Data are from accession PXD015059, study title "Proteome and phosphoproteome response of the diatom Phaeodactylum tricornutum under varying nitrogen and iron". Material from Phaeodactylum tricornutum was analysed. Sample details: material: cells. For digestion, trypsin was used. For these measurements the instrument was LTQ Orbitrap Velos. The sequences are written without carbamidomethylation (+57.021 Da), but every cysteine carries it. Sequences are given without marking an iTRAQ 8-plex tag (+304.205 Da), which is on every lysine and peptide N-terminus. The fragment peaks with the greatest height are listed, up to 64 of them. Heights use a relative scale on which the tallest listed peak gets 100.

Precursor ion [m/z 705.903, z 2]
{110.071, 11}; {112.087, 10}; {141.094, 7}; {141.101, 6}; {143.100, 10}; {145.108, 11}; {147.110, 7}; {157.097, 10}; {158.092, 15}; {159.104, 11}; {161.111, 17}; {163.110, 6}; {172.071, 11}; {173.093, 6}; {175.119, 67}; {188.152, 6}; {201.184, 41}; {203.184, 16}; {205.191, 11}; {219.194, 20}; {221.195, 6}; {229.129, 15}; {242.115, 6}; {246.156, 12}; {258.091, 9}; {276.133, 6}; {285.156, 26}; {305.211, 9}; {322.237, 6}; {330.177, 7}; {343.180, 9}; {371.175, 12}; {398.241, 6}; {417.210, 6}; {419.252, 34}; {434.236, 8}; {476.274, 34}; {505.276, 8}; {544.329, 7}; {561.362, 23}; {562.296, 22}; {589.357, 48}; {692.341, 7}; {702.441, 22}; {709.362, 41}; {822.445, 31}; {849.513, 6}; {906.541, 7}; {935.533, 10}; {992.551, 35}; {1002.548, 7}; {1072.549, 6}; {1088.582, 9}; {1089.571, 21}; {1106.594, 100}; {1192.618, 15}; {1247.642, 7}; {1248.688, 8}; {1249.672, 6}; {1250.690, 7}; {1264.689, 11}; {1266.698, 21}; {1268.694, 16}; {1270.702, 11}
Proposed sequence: NGLIFGASTAR (99%)
Modifications: only the fixed ones
Theoretical neutral mass: 1409.7934 Da
Share of listed intensity explained: 48%
Bond coverage: 9 of 10
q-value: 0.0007
Protein match: MHD domain-containing protein (AP4mu, B7FX50)
Observed mass: 1409.791 Da
Marked peaks:
  175.119 y1
  589.357 b3
  709.362 y7
  992.551 y10
  419.252 b1
  476.274 b2
  822.445 y8
  561.362 a3
  702.441 b4
  562.296 y6
  158.092 y1-NH3
  229.129 y2-NH3
  246.156 y2
  112.087 immonium R-NH3
  935.533 y9
  305.211 cleaved tag
  434.236 y4
  505.276 y5
  906.541 b6
  330.177 y3-NH3
  692.341 y7-NH3
  417.210 y4-NH3
  276.133 int. FGA
  849.513 b5
  173.093 int. TA